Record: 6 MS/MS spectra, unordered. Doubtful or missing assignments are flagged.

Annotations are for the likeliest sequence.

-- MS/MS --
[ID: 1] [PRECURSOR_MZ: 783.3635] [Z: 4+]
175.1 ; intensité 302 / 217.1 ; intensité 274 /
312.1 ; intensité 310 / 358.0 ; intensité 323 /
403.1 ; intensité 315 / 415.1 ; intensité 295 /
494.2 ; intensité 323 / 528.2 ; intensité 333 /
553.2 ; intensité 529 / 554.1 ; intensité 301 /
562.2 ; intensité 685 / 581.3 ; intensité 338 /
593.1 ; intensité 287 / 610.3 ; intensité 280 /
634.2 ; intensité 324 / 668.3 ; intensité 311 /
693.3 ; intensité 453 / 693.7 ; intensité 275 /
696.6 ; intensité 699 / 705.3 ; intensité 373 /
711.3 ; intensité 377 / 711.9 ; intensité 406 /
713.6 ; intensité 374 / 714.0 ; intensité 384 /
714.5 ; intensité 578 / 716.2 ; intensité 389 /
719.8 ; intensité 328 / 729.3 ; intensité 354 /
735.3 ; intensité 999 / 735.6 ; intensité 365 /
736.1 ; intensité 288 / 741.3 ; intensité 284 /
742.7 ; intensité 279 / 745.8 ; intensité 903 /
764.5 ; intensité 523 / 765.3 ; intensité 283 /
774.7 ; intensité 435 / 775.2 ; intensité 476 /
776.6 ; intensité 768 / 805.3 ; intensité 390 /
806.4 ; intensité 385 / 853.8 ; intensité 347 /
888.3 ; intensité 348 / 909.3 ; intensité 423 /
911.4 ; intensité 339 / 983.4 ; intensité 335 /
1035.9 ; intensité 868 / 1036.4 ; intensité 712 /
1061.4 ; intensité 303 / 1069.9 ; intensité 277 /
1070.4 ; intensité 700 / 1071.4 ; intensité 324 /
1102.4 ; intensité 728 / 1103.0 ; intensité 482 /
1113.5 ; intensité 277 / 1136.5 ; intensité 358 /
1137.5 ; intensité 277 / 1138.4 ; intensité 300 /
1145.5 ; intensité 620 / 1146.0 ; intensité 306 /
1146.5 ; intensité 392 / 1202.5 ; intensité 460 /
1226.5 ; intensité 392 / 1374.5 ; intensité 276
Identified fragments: 735.3 is y(20)(3+), 1102.4 is y(20)(2+), 1145.5 is y(21)(2+), 1202.5 is y(22)(2+), 805.3 is y(6), 853.8 is y(15)(2+) or y(24)(3+), 581.3 is y(4), 668.3 is y(5), 175.1 is y(1), 217.1 is b(2)
Suggested sequence: DTIGQGGVLSPGDVQHMSAGTGIM[+15.9949]HSEYNR
Reliability: tentative
Not ruled out: DTIGQGGVLSPGDVQHM[+15.9949]SAGTGIMHSEYNR (doubtful)
Too few site-determining ions to place the modification firmly.
Protein's organism: Trichodesmium erythraeum

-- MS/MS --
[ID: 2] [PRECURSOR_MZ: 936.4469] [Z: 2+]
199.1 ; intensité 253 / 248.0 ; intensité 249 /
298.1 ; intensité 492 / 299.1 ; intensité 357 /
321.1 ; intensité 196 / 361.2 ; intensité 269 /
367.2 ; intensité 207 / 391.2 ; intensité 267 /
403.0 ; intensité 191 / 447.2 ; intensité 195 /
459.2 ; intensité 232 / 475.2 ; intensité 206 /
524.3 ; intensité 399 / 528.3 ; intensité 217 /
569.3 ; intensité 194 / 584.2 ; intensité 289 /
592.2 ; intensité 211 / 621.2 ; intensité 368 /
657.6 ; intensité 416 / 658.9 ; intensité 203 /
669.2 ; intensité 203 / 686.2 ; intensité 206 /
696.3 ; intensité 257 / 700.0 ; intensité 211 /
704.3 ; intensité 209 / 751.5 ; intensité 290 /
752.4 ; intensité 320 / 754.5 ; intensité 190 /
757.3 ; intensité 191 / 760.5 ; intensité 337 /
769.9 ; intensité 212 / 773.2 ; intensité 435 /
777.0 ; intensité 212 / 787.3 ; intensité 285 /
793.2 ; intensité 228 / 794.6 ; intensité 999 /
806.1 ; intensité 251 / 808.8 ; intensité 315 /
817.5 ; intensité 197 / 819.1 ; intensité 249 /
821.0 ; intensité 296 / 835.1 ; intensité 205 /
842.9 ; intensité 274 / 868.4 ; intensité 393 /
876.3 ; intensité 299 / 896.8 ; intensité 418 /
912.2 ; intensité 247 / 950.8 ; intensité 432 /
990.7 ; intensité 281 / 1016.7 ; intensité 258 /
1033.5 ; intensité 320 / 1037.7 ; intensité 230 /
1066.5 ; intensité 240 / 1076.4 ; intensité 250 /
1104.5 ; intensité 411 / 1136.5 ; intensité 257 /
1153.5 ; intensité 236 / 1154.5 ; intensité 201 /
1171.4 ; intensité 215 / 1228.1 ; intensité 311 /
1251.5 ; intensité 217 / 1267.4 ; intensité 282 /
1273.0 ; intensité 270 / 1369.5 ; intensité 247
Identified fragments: 298.1 is b(3)-H2O, 524.3 is y(4), 751.5 is y(6), 1267.4 is y(11), 361.2 is y(3), 1136.5 is y(10)-NH3, 199.1 is b(2)-H2O, 806.1 is b(8), 248.0 is y(2), 1066.5 is y(9), 1153.5 is y(10), 1154.5 is y(10) M+1, 403.0 is b(4)
Suggested sequence: ESVSTTNSEGELNYLTK
Reliability: confident
Calculated monoisotopic mass: 1870.8796 Da
Error: -0.2 ppm
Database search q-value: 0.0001
Protein's organism: Trichodesmium erythraeum
Residues whose order the peaks leave open: E1-S4, E9-E11, L12-N13, T16-K17

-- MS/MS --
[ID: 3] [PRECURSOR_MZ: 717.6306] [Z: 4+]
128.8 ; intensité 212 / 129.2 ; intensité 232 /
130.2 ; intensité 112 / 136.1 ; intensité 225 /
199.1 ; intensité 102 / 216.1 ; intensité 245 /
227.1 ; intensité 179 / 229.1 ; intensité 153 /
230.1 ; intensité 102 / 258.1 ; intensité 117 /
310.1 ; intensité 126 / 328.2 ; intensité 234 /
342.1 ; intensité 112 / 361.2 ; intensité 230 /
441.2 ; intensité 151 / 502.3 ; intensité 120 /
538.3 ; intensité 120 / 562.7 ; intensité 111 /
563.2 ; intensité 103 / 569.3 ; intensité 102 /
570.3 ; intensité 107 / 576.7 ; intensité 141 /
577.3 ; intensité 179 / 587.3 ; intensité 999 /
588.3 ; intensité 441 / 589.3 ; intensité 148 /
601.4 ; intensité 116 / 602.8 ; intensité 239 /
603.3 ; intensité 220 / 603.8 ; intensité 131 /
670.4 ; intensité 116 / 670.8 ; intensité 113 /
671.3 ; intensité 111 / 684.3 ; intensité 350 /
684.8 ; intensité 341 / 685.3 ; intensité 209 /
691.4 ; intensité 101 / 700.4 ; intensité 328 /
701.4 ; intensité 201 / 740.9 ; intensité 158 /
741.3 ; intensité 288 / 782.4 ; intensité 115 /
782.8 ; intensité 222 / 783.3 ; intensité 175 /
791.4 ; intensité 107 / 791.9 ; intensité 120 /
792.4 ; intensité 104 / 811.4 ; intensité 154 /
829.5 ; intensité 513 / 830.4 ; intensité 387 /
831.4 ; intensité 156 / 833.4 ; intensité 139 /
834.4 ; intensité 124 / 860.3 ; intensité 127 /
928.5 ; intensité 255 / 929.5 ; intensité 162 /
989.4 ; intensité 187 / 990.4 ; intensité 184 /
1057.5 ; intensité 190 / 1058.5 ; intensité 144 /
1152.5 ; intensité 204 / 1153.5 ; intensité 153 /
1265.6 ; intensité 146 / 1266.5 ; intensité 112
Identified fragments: 587.3 is y(5), 829.5 is y(7), 588.3 is y(5) M+1, 684.3 is b(12)(2+), 700.4 is y(6), 741.3 is b(13)(2+), 928.5 is y(8), 216.1 is b(2), 602.8 is b(11)(2+), 361.2 is y(3), 136.1 is Y immonium, 1057.5 is y(9), 811.4 is y(7)-H2O, 538.3 is b(5)-NH3 or b(10)(2+), 791.9 is b(14)(2+), 782.4 is b(14)-H2O(2+), 570.3 is y(5)-NH3, 199.1 is b(2)-NH3, 569.3 is y(5)-H2O
Suggested sequence: SKPEIAAHLQEYLTTQEVELPETLK
Reliability: confident
Calculated monoisotopic mass: 2866.4964 Da
Error: -1.1 ppm
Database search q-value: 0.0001
Protein's organism: Trichodesmium erythraeum
Residues whose order the peaks leave open: S1-K2, P3-E11, T15-Q16, P21-E22, T23-K25

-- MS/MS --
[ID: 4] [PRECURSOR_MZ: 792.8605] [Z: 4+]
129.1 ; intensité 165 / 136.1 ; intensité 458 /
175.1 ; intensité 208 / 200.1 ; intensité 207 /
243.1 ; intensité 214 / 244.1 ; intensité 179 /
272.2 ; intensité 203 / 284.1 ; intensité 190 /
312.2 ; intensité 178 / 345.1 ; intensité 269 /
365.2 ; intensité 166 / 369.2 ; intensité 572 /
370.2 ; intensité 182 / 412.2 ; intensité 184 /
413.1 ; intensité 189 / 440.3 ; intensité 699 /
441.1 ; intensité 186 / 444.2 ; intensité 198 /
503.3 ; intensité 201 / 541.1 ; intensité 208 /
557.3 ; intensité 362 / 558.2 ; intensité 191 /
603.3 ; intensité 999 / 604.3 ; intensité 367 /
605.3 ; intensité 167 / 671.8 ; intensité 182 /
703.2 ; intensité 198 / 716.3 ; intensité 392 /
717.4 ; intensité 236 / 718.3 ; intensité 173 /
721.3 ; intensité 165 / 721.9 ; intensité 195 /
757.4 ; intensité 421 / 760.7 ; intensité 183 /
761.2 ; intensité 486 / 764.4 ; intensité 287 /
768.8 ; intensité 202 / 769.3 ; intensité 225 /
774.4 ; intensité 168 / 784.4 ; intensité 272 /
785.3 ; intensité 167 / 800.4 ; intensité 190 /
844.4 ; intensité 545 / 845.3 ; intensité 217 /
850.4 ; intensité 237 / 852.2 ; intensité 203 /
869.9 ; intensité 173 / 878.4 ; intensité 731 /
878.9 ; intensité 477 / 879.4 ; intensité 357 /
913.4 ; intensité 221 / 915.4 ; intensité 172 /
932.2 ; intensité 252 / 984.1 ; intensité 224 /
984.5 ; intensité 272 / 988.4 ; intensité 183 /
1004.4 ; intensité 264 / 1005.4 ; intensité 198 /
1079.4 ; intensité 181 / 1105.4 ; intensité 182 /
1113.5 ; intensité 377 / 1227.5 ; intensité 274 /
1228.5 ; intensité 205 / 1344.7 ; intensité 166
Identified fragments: 603.3 is y(5), 440.3 is y(4), 369.2 is y(3), 844.4 is y(7), 136.1 is Y immonium, 716.3 is y(6), 1113.5 is b(11), 604.3 is y(5) M+1, 557.3 is b(6) or b(11)(2+), 1227.5 is b(12), 984.5 is b(10), 345.1 is b(4), 1004.4 is y(8), 850.4 is y(14)(2+), 717.4 is y(6) M+1, 913.4 is b(9), 845.3 is y(7) M+1, 175.1 is y(1), 1228.5 is b(12) M+1, 768.8 is y(13)(2+), 1005.4 is y(8) M+1, 444.2 is b(5), 800.4 is b(8), 441.1 is y(4) M+1, 370.2 is y(3) M+1, 1105.4 is y(9), 312.2 is y(2), 915.4 is y(15)(2+)
Suggested sequence: GDGDVIKDLAENIEYSDDNTC[+57.0215]QLYAGHR
Reliability: confident
Calculated monoisotopic mass: 3167.4102 Da
Error: +0.9 ppm
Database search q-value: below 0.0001
Protein's organism: Trichodesmium erythraeum
Residues whose order the peaks leave open: G1-D4, I6-D8, S16-N19

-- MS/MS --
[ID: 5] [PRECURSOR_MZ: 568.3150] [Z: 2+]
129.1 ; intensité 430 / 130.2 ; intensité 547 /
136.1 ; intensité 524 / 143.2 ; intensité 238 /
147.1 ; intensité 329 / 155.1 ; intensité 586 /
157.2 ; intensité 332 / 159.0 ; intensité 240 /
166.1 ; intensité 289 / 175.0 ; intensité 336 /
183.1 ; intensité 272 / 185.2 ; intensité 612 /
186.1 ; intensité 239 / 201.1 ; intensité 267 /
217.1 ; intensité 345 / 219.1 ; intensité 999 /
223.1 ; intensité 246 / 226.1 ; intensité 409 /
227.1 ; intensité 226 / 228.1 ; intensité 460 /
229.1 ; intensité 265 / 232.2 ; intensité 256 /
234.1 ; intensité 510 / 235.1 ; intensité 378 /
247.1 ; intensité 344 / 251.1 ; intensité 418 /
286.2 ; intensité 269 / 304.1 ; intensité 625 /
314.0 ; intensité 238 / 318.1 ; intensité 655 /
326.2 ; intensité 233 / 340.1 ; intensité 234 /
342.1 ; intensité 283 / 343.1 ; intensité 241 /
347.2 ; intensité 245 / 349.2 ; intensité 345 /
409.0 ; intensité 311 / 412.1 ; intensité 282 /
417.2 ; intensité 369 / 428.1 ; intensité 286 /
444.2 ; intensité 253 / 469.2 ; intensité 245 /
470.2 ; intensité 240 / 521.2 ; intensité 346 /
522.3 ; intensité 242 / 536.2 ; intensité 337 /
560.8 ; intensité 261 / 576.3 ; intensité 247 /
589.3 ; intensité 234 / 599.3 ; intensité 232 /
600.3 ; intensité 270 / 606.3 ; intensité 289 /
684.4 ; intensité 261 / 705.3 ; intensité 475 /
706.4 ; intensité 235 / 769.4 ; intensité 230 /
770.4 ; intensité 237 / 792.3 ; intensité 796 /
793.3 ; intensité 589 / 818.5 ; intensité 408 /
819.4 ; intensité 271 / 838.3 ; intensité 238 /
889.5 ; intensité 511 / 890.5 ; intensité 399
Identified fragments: 219.1 is a(2), 318.1 is b(3), 889.5 is y(8), 234.1 is y(2), 705.3 is y(6), 129.1 is y(1)-H2O, 818.5 is y(7), 247.1 is b(2), 147.1 is y(1), 606.3 is y(5), 819.4 is y(7) M+1, 347.2 is y(3), 706.4 is y(6) M+1, 589.3 is y(5)-NH3
Suggested sequence: M[+15.9949]VAIVQMLSK
Reliability: confident
Calculated monoisotopic mass: 1134.6141 Da
Error: +1.2 ppm
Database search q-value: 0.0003
Protein's organism: Trichodesmium erythraeum
Residues whose order the peaks leave open: M1-V2, Q6-M7

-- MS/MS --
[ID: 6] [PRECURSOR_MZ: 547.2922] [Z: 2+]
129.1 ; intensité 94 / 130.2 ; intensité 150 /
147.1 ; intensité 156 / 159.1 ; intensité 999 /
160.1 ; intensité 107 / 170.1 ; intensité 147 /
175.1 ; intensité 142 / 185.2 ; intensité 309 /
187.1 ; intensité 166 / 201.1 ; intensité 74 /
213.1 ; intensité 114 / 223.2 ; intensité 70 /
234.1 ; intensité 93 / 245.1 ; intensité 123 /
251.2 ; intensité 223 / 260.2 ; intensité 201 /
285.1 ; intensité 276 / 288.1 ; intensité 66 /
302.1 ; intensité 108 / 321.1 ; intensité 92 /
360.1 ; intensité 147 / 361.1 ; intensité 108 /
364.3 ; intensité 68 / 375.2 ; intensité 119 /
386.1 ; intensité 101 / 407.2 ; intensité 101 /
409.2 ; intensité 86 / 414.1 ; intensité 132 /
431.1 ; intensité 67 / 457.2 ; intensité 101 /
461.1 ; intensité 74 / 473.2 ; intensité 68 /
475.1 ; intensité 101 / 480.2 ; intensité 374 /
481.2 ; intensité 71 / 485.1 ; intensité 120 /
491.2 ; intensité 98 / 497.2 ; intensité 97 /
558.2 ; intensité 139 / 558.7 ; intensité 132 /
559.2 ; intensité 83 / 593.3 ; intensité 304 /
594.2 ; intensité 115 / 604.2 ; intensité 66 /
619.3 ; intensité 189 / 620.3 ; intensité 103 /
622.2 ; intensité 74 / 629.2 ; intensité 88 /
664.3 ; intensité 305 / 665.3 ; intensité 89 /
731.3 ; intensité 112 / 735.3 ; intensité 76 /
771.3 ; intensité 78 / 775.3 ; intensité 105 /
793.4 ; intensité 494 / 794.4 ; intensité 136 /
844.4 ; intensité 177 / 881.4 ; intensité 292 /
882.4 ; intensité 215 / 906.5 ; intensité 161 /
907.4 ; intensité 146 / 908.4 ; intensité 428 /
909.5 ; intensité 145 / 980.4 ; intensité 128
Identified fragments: 185.2 is a(2), 881.4 is y(7), 260.2 is y(2), 619.3 is y(5)-H2O, 147.1 is y(1), 558.2 is b(5), 980.4 is y(8), 213.1 is b(2), 620.3 is y(5)-H2O M+1, 407.2 is y(3), 457.2 is b(4), 129.1 is y(1)-H2O
Suggested sequence: IVDETEFIK
Reliability: confident
Calculated monoisotopic mass: 1092.5703 Da
Error: -0.4 ppm
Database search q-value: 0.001
Protein's organism: Trichodesmium erythraeum
Residues whose order the peaks leave open: D3-E4

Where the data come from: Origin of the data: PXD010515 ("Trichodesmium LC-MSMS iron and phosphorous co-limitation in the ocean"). Species: Trichodesmium erythraeum IMS101. The proteins were cleaved with trypsin. Recorded on Orbitrap Fusion. Low-resolution MS/MS; allow 0.5 m/z on fragment masses.